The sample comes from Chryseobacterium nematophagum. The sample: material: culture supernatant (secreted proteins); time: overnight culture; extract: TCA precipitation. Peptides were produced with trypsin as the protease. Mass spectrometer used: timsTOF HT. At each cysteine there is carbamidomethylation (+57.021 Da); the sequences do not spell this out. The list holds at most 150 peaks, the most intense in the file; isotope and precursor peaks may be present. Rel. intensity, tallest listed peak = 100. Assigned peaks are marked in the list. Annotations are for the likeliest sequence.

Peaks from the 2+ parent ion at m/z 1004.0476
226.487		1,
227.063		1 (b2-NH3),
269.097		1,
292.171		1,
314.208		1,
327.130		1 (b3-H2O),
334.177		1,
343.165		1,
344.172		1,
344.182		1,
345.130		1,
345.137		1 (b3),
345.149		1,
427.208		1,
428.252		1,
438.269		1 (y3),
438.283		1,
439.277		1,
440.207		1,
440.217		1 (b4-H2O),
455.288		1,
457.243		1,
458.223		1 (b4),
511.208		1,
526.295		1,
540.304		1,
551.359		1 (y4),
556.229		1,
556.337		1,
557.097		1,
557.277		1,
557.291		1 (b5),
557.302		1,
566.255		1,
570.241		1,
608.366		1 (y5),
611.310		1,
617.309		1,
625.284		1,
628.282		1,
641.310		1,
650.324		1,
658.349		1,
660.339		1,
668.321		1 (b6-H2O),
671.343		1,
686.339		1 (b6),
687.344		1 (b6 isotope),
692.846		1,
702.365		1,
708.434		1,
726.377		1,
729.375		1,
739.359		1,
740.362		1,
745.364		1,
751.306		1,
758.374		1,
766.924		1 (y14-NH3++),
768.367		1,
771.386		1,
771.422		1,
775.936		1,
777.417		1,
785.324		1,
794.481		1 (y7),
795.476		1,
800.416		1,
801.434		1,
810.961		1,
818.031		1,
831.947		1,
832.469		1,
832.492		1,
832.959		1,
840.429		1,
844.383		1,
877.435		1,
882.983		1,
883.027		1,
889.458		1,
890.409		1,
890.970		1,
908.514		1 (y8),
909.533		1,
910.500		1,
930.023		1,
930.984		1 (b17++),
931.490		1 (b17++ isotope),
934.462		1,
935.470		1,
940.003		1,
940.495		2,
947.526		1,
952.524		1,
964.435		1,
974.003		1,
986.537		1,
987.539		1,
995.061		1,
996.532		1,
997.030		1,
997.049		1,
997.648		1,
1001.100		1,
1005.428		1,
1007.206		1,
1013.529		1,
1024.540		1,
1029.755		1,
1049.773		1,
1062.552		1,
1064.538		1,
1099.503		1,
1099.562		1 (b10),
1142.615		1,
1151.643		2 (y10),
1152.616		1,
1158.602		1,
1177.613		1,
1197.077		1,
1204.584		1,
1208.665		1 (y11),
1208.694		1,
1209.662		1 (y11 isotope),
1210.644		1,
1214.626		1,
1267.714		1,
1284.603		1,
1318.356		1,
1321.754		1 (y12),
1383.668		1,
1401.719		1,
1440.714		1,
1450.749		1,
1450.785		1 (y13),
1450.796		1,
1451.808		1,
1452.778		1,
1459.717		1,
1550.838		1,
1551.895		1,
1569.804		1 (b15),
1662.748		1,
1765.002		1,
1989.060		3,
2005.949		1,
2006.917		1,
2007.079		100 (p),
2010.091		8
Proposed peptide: NETLVEIGKDNSVGLYKK
Reliability: very likely, 90%
Precursor error: +6.1 ppm; Bond coverage: 12 of 17; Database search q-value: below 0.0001; Organism: Chryseobacterium nematophagum; Observed mass: 2006.081 Da; Residues the ladder does not order: N1-T3, K9-D10, S12-V13, Y16-K17